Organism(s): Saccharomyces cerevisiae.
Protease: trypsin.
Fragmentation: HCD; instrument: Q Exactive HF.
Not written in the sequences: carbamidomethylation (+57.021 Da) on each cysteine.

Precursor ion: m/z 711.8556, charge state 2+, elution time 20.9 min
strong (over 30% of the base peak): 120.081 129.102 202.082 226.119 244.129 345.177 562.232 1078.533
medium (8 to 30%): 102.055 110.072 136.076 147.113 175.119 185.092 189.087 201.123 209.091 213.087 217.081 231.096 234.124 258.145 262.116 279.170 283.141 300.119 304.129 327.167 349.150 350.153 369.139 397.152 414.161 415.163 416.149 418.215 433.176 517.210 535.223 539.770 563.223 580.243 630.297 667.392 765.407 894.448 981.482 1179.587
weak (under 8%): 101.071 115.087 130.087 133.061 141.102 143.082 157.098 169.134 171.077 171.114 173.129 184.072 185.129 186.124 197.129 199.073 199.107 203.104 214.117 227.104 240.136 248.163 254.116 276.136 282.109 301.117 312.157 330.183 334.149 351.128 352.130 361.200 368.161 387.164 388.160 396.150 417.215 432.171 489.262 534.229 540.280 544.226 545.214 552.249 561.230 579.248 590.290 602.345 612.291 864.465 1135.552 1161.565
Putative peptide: DKTPSEYIQWR
Reliability: confident, 99%
Modified residues: none; Error: +1.9 ppm; Matched intensity: 32%; Termini: one end was not made by the enzyme
Explained peaks: y1 = 175.119, y2 = 361.200, y3 = 489.262, y4 = 602.345, y5 = 765.407, y6 = 894.448, y7 = 981.482, y8 = 1078.533, y8^2 = 539.770, y9 = 1179.587, y9^2 = 590.290, b2 = 244.129, b3 = 345.177, y9-18 = 1161.565, b2-18 = 226.119, b2-17 = 227.104, b3-18 = 327.167, immonium Q = 101.071, immonium E = 102.055, immonium Y = 136.076